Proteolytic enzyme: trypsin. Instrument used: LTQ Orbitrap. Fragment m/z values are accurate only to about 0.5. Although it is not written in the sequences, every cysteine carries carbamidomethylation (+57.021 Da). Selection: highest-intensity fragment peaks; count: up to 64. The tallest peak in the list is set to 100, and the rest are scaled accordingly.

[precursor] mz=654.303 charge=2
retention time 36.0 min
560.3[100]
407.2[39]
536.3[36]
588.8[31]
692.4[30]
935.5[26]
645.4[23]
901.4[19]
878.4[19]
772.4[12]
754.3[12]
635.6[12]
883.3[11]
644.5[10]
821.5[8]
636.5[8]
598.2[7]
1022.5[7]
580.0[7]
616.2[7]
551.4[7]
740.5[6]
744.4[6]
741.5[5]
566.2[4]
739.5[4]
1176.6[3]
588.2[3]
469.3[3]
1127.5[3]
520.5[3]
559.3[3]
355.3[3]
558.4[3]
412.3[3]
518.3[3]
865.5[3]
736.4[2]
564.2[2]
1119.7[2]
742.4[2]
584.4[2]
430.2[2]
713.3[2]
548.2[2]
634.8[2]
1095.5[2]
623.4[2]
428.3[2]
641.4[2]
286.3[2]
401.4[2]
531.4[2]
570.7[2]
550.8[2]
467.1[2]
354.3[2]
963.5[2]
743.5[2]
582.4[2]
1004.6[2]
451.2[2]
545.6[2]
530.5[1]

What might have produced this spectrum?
{"MGPSGGEGVEPER[Label:13C(6)]": "99%"}

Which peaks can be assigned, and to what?
y3 407.2, y4 536.3, y6 692.4, y7 821.5, y8 878.4, y9 935.5, y10 1022.5, y11 1119.7, y11 2+ 560.3, y12 1176.6, y12 2+ 588.8, b5 430.2, b7 616.2, b9 772.4, b10 901.4, b12 1127.5, y4-H2O 518.3, b6-H2O 469.3, b7-H2O 598.2, b9-H2O 754.3, b10-H2O 883.3, a7 588.2, a9 744.4, precursor-H2O 2+ 645.4

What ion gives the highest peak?
The ion observed at m/z 560.3 is y11 2+. It represents the last 11 residues (PSGGEGVEPER), charge 2+.